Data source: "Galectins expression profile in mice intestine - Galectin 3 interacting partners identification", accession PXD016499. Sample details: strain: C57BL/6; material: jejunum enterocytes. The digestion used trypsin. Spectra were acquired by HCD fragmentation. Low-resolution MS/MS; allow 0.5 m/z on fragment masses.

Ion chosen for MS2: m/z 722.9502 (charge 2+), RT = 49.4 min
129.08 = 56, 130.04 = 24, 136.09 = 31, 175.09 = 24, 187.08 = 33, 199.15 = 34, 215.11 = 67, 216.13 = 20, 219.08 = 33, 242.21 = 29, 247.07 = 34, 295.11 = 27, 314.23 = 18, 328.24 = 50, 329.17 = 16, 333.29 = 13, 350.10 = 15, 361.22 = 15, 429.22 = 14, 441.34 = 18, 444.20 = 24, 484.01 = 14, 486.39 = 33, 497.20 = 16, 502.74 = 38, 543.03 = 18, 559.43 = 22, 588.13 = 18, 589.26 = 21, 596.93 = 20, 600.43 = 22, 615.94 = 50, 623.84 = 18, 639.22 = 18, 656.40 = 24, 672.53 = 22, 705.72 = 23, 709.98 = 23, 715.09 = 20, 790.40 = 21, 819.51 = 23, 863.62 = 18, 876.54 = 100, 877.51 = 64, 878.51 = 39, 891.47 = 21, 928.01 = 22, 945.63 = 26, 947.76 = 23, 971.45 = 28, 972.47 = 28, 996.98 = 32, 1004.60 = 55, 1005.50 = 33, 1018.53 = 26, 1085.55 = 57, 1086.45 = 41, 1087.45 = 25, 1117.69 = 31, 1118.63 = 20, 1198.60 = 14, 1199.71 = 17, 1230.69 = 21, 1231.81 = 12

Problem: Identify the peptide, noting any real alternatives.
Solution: TIIIKGYVLPTAR
Assignment confidence: very strong, 99%

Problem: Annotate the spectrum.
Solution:
- 136.09: immonium Y
- 175.09: y1
- 187.08: a2
- 215.11: b2
- 328.24: b3
- 441.34: b4
- 444.20: y4
- 502.74: y9(2+)
- 559.43: y10(2+)
- 600.43: b11(2+)
- 615.94: y11(2+)
- 656.40: y6
- 672.53: y12(2+)
- 819.51: y7
- 876.54: y8
- 877.51: y8 13C
- 1004.60: y9
- 1005.50: y9 13C
- 1117.69: y10
- 1118.63: y10 13C
- 1199.71: b11
- 1230.69: y11
- 1231.81: y11 13C